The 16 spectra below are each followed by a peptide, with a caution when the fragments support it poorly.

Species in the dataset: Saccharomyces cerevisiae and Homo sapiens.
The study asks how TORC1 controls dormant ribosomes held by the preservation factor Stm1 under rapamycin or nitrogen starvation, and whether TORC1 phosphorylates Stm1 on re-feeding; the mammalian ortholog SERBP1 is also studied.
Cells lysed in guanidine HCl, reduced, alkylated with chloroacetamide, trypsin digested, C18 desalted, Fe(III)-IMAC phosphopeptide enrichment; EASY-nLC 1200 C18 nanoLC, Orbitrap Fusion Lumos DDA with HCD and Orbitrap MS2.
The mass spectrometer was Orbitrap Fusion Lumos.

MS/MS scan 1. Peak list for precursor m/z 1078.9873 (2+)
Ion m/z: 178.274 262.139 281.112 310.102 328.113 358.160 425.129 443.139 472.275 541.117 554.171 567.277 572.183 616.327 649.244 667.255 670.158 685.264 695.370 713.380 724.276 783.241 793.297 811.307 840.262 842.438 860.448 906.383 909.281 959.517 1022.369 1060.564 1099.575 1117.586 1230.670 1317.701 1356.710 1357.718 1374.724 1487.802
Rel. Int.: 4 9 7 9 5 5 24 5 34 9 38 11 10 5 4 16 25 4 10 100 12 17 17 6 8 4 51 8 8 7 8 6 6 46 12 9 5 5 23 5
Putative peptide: [+42.0106]-SS[+79.9663]EDELGSIGTVFPGSPIDK
How sure: likely
Other possibilities: [+42.0106]-S[+79.9663]SEDELGSIGTVFPGSPIDK - long shot
The fragments leave the site open.
Ions assigned for the first candidate: 262.139 [y2], 328.113 [b3-H3PO4], 358.160 [internal-DEL], 443.139 [b4-H3PO4], 472.275 [y4], 541.117 [b4], 567.277 [internal-PGSPID], 572.183 [b5-H3PO4], 616.327 [y6], 670.158 [b5], 685.264 [b6-H3PO4], 695.370 [y7-H2O], 713.380 [y7], 783.241 [b6], 840.262 [b7], 842.438 [y8-H2O], 860.448 [y8], 909.281 [b8-H2O], 959.517 [y9], 1022.369 [b9-H2O], 1060.564 [y10], 1099.575 [y11-H2O], 1117.586 [y11], 1230.670 [y12], 1317.701 [y13], 1356.710 [y14-H2O], 1357.718 [y14-H2O isotope], 1374.724 [y14], 1487.802 [y15]

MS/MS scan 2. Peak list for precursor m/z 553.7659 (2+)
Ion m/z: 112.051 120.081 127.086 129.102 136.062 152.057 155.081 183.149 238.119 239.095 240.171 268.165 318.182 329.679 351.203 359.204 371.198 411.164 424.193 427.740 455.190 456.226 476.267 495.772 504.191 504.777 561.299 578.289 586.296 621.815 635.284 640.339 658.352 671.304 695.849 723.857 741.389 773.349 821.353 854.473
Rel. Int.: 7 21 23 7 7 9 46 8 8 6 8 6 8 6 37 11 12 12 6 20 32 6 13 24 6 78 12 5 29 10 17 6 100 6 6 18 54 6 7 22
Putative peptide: unassigned

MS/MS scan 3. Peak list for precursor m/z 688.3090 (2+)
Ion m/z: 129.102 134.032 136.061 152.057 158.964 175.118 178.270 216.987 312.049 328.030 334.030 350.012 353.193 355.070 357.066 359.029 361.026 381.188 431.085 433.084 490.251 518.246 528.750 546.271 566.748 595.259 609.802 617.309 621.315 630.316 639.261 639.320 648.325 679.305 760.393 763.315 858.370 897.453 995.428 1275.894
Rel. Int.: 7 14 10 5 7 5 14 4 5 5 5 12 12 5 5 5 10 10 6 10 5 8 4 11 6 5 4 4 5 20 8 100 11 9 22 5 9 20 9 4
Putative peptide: unknown

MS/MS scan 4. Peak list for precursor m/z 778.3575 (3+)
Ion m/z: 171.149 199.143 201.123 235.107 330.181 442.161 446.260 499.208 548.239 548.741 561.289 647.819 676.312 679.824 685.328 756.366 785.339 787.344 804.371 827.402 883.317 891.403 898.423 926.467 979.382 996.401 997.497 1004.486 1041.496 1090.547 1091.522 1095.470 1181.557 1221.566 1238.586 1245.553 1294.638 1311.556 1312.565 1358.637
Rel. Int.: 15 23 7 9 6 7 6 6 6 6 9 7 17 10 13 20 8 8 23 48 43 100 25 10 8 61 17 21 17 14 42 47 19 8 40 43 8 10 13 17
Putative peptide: KAS[+79.9663]NETGDLVFSLSQDDDALK
How sure: likely
Other possibilities: KASNET[+79.9663]GDLVFSLSQDDDALK - long shot
The fragments leave the site open.
Ions assigned for the first candidate: 201.123 [internal-SL], 235.107 [internal-FS], 442.161 [b8++], 446.260 [y4], 548.239 [b10++], 548.741 [b10++ isotope], 561.289 [y5], 676.312 [y6], 785.339 [b8-H3PO4], 787.344 [y7-NH3], 804.371 [y7], 883.317 [b8], 891.403 [y8], 898.423 [b9-H3PO4], 979.382 [b9-NH3], 996.401 [b9], 997.497 [b10-H3PO4], 1004.486 [y9], 1091.522 [y10], 1095.470 [b10], 1221.566 [y11-NH3], 1238.586 [y11], 1311.556 [b12-H2O], 1312.565 [b12-H2O isotope]

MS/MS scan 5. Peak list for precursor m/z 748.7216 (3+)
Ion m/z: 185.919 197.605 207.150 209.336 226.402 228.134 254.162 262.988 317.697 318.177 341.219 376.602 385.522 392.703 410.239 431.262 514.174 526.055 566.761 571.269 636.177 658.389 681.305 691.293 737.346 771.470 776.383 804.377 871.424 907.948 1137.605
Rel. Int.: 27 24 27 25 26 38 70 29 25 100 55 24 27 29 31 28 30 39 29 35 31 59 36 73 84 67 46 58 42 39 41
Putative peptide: unidentified

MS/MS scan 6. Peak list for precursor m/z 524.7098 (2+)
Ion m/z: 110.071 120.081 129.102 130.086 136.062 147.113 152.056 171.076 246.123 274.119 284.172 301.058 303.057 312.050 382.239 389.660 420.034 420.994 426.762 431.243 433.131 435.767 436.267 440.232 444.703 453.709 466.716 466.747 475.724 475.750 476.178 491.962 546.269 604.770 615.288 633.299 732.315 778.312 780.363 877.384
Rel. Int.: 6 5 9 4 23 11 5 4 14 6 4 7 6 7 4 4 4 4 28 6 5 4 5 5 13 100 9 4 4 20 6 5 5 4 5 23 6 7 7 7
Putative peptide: T[+79.9663]SFSDFHK
How sure: toss-up
Other possibilities: TS[+79.9663]FSDFHK - toss-up
The fragments leave the site open.
Ions assigned for the first candidate: 110.071 [imm. H], 120.081 [imm. F], 129.102 [y1-H2O], 130.086 [y1-NH3], 147.113 [y1], 171.076 [b2-H3PO4], 284.172 [y2], 431.243 [y3], 475.724 [precursor-H3PO4++], 546.269 [y4], 615.288 [y5-H2O], 633.299 [y5], 780.363 [y6]

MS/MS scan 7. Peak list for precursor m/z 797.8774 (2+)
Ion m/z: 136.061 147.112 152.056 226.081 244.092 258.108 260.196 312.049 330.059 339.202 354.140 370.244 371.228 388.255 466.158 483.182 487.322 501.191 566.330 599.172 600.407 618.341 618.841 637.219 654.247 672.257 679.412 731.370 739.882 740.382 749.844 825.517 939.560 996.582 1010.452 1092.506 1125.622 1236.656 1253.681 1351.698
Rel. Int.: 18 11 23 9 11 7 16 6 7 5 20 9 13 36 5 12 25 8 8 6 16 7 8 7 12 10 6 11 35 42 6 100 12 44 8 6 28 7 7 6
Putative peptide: S[+79.9663]SSQEGNPQLVQLK
How sure: toss-up
Other possibilities: SS[+79.9663]SQEGNPQLVQLK - long shot; SSS[+79.9663]QEGNPQLVQLK - long shot
The fragments leave the site open.
Ions assigned for the first candidate: 147.112 [y1], 244.092 [b3-H3PO4], 258.108 [internal-QE], 260.196 [y2], 339.202 [internal-PQL], 370.244 [y3-H2O], 371.228 [y3-NH3], 388.255 [y3], 487.322 [y4], 501.191 [b5-H3PO4], 566.330 [internal-PQLVQ], 599.172 [b5], 600.407 [y5], 618.341 [y11-H2O++], 618.841 [y11-H2O++ isotope], 672.257 [b7-H3PO4], 679.412 [internal-PQLVQL], 825.517 [y7], 939.560 [y8], 996.582 [y9], 1010.452 [b10-H3PO4], 1125.622 [y10], 1236.656 [y11-NH3], 1253.681 [y11]

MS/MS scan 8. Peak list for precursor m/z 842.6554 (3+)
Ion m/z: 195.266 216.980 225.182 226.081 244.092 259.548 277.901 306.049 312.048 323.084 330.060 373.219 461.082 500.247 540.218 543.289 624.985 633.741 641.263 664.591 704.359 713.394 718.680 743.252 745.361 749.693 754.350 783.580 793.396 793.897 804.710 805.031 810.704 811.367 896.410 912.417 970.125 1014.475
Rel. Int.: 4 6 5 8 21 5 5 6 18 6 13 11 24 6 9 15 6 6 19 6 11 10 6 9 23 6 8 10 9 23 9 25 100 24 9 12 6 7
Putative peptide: no confident match

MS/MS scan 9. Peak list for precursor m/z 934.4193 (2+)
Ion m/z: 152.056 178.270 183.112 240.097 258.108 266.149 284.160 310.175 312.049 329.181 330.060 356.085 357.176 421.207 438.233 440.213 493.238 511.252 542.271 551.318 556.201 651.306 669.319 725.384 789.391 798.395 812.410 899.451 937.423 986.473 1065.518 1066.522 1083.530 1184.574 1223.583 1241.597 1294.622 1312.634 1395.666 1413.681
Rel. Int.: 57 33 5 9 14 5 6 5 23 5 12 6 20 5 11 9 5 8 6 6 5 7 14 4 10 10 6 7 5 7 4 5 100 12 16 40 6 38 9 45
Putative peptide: SS[+79.9663]TVTAGTPSSSSSIQYK
How sure: toss-up
Other possibilities: S[+79.9663]STVTAGTPSSSSSIQYK - long shot; SST[+79.9663]VTAGTPSSSSSIQYK - long shot
The fragments leave the site open.
Ions assigned for the first candidate: 258.108 [b3-H3PO4], 310.175 [y2], 329.181 [internal-SIQ], 356.085 [b3], 357.176 [b4-H3PO4], 421.207 [y3-NH3], 438.233 [y3], 542.271 [y10++], 551.318 [y4], 556.201 [b5], 725.384 [y6], 798.395 [y16-H2O++], 812.410 [y7], 899.451 [y8], 986.473 [y9], 1065.518 [y10-H2O], 1066.522 [y10-H2O isotope], 1083.530 [y10], 1184.574 [y11], 1223.583 [y12-H2O], 1241.597 [y12], 1294.622 [y13-H2O], 1312.634 [y13], 1395.666 [y14-H2O], 1413.681 [y14]

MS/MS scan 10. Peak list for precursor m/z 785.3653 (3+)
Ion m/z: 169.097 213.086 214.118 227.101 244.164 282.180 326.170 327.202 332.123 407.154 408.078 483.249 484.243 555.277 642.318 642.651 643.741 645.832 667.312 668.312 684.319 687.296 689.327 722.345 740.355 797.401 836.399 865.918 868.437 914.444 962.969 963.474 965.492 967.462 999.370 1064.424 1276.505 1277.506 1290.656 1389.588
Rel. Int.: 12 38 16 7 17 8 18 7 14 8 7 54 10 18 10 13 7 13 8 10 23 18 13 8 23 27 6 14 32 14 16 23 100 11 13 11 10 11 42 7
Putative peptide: VNLSENT[+79.9663]PEPDLPALEASYSK
How sure: likely
Other possibilities: VNLS[+79.9663]ENTPEPDLPALEASYSK - long shot
The fragments leave the site open.
Ions assigned for the first candidate: 169.097 [internal-PA], 213.086 [internal-PD], 214.118 [b2], 227.101 [internal-PE], 282.180 [internal-LPA], 326.170 [internal-PDL], 327.202 [b3], 483.249 [y9++], 484.243 [y4], 555.277 [y5], 645.832 [y12++], 684.319 [y6], 740.355 [b7-H3PO4], 797.401 [y7], 868.437 [y8], 965.492 [y9], 1064.424 [b9], 1276.505 [b11], 1277.506 [b11 isotope], 1290.656 [y12], 1389.588 [b12]

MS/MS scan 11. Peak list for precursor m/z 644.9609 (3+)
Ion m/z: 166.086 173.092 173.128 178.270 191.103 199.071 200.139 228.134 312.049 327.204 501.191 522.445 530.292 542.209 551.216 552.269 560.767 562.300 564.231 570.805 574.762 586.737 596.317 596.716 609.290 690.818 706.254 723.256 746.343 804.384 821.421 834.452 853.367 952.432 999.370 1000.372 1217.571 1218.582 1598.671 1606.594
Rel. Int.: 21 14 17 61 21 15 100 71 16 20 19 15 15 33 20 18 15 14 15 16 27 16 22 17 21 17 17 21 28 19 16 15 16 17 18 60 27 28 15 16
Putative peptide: NIVQYPS[+79.9663]VVADDHHMK
How sure: near certain
Ions assigned: 200.139 [a2], 228.134 [b2], 327.204 [b3], 552.269 [y4], 560.767 [y10-H3PO4++], 609.290 [y11-H3PO4++], 690.818 [y12-H3PO4++], 804.384 [y14-H3PO4++], 853.367 [y7], 952.432 [y8], 1217.571 [y11-H3PO4], 1218.582 [y11-H3PO4 isotope]

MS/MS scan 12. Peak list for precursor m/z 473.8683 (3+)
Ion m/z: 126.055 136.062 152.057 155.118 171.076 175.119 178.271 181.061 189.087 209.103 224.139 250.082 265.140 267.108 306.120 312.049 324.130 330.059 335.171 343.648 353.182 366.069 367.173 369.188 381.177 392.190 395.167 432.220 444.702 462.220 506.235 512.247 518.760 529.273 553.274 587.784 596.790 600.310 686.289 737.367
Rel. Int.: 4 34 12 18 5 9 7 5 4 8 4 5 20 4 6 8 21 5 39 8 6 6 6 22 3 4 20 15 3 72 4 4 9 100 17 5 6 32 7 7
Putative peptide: ESS[+79.9663]IGEHAPGAER
How sure: very likely
Other possibilities: ES[+79.9663]SIGEHAPGAER - long shot
The fragments leave the site open.
Ions assigned for the first candidate: 175.119 [y1], 189.087 [a2], 209.103 [internal-HA], 265.140 [y5++], 267.108 [internal-EH], 306.120 [internal-GEH-H2O], 324.130 [internal-GEH], 366.069 [b3-H2O], 369.188 [y7++], 395.167 [internal-GEHA], 432.220 [y4], 462.220 [y9++], 512.247 [y5-NH3], 518.760 [y10++], 529.273 [y5], 553.274 [y11-H3PO4++], 596.790 [y12-H3PO4++], 600.310 [y6], 737.367 [y7]

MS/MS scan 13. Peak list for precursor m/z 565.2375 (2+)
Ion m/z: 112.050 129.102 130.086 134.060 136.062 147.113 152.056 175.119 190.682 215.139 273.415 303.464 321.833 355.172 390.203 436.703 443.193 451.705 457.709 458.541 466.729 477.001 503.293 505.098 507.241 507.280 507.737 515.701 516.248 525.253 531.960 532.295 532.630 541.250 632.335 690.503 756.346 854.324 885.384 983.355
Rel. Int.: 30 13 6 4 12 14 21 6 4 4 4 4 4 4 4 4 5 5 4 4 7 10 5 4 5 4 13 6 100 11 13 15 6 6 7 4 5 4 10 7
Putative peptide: RES[+79.9663]WTNEK
How sure: very likely
Other possibilities: RESWT[+79.9663]NEK - long shot
The fragments leave the site open.
Ions assigned for the first candidate: 129.102 [y1-H2O], 130.086 [y1-NH3], 147.113 [y1], 355.172 [b3-H3PO4], 390.203 [y3], 443.193 [b7-H3PO4++], 516.248 [precursor-H3PO4++], 541.250 [b4-H3PO4], 756.346 [b6-H3PO4], 854.324 [b6], 885.384 [b7-H3PO4], 983.355 [b7]

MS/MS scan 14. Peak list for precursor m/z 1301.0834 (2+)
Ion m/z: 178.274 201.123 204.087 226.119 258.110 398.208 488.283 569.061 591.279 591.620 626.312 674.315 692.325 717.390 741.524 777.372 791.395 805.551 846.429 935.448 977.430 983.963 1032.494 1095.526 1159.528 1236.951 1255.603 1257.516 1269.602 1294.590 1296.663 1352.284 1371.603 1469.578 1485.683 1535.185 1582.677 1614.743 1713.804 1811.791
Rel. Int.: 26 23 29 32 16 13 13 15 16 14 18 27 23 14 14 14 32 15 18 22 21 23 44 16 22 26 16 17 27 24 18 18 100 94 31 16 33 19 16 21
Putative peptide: not identified

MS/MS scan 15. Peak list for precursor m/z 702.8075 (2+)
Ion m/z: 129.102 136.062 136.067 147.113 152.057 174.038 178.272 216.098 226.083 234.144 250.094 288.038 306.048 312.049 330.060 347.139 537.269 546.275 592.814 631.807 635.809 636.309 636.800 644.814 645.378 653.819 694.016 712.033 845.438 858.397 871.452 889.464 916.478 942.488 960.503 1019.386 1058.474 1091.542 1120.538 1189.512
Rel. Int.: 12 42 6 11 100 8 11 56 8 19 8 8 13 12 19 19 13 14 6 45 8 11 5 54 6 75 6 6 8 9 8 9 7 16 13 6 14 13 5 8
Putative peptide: TNMAEDKTS[+79.9663]ISK
How sure: toss-up
Other possibilities: TNMAEDKT[+79.9663]SISK - toss-up
The fragments leave the site open.
Ions assigned for the first candidate: 129.102 [y1-H2O], 147.113 [y1], 216.098 [b2], 234.144 [y2], 347.139 [b3], 546.275 [y10-H3PO4++], 653.819 [precursor-H3PO4++], 858.397 [y7], 889.464 [y8-H3PO4], 960.503 [y9-H3PO4], 1058.474 [y9], 1091.542 [y10-H3PO4], 1189.512 [y10]

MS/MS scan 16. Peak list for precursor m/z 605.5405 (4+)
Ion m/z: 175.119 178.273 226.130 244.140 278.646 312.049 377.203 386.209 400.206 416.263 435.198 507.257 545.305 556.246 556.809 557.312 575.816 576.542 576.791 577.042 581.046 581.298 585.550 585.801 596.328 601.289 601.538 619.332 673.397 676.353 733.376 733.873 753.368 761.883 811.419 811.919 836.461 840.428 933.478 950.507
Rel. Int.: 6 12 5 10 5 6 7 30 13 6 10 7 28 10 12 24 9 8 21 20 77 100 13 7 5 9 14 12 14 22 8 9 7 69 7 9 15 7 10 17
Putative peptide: RSS[+79.9663]KDSGVGNNSSLNYKEQLR
How sure: toss-up
Other possibilities: RS[+79.9663]SKDSGVGNNSSLNYKEQLR - long shot; RSSKDS[+79.9663]GVGNNSSLNYKEQLR - long shot
The fragments leave the site open.
Ions assigned for the first candidate: 175.119 [y1], 226.130 [b2-H2O], 244.140 [b2], 278.646 [b5-H3PO4++], 386.209 [internal-KEQ], 400.206 [b8-H3PO4++], 416.263 [y3], 545.305 [y4], 575.816 [y9++], 581.046 [precursor-H3PO4++++], 581.298 [precursor-H3PO4++++ isotope], 601.289 [precursor-NH3++++], 601.538 [precursor-NH3++++ isotope], 619.332 [y10++], 673.397 [y5], 676.353 [y11++], 733.376 [y12++], 733.873 [y12++ isotope], 753.368 [y13-NH3++], 761.883 [y13++], 811.419 [y14++], 811.919 [y14++ isotope], 836.461 [y6], 933.478 [y7-NH3], 950.507 [y7]